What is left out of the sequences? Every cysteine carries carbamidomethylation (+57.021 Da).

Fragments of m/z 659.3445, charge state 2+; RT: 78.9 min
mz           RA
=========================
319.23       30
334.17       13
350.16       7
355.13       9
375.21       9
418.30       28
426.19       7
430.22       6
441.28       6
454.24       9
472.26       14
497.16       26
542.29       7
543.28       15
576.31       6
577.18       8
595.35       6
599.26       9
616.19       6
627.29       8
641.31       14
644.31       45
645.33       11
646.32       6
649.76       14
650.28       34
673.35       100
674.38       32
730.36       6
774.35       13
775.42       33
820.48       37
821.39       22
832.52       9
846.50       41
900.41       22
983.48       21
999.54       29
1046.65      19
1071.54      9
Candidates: {"GDVSLAEEVVTAK": 0.99}
Calculated monoisotopic mass: 1316.6824 Da
Matched intensity: 37%
Bond coverage: 5 of 12
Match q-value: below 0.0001
Protein: Peptide-methionine (R)-S-oxide reductase (AB1Y20_019148, A0AB34JTM5)
Protein's organism: Prymnesium parvum
Neutral mass: 1316.674 Da
Assignments: 846.50 y8 | 650.28 precursor-H2O++ | 775.42 y7 | 319.23 y3 | 999.54 b10 | 418.30 y4 | 900.41 b9 | 1046.65 y10 | 543.28 b6 | 472.26 b5 | 454.24 b5-H2O

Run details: Sample source (organism): Prymnesium parvum. Lyophilized cells lysed in urea/SDS buffer, sonicated, reduced (DTT), alkylated (IAA), trypsin digested; nanoLC C18 (150 mm) 183-min gradient, Orbitrap Fusion positive mode, data-dependent HCD with ion-trap MS2. Recorded for this sample: strain: 12B1; material: lyophilized cell pellet; extract: tryptic peptides (urea/SDS lysate). The protease used was trypsin. Instrument used: Orbitrap Fusion. Fragmentation used: CID. The fragment scans are low resolution (about ±0.5 m/z).